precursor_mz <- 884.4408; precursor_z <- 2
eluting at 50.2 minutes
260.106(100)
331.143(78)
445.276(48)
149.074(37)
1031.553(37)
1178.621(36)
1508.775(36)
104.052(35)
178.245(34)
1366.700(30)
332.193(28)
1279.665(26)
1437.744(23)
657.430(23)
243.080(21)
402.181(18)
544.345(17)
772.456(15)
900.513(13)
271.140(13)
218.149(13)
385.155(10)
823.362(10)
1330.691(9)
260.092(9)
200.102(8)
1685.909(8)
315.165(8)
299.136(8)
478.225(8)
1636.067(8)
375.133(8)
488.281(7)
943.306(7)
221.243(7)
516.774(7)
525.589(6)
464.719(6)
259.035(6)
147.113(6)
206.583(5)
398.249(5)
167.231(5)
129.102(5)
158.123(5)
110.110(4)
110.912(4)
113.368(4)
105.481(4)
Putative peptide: MQAASTFMQDLVLNAK
Conf.: almost certain, 99%
Mods: none
Chemical formula: C76H126N20O24S2
Calculated mass: 1766.8695 Da
Precursor mass error: -1.4 ppm
Intensity explained: 76%
Backbone bonds with an ion: 14 of 15
Specificity: one end was not made by the enzyme
Residues whose order the peaks leave open: M1-Q2
Peak labels: 104.05 Imm-M, 129.10 y1-H2O+, 147.11 y1+, 200.10 QA internal, 218.15 y2+, 243.08 b2-NH3+, 260.11 b2+, 271.14 QAA internal, 315.17 y3-NH3+, 331.14 b3+, 332.19 y3+, 375.13 MQD internal, 385.16 b4-NH3+, 402.18 b4+, 445.28 y4+, 544.35 y5+, 657.43 y6+, 772.46 y7+, 900.51 y8+, 1031.55 y9+, 1178.62 y10+, 1279.67 y11+, 1366.70 y12+, 1437.74 y13+, 1508.78 y14+

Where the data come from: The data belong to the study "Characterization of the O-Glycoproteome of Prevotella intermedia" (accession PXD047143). The sample analysed here came from Prevotella intermedia ATCC 25611 = DSM 20706. The digest was prepared with trypsin. Acquisition was done on Orbitrap Fusion Lumos.